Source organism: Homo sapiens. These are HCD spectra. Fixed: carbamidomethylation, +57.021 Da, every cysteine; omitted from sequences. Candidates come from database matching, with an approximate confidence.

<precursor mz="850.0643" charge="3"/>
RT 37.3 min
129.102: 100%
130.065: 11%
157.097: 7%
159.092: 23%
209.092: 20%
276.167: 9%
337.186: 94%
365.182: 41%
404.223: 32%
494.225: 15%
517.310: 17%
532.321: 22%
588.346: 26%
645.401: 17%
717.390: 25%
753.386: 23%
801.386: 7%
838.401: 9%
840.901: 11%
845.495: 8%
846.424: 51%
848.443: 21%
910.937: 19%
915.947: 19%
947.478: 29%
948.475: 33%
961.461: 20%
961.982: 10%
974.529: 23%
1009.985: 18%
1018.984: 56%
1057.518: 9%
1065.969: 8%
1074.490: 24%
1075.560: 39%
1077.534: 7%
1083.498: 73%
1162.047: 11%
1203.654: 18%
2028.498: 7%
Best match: no confident match
Some peaks fit a peptide that may have been co-isolated: KKEIEESKEPGVEDTEWSNTQTEEAIQTR (4+), giving 276.167 y2; 404.223 y3; 517.310 y4; 588.346 y5; 717.390 y6; 947.478 y8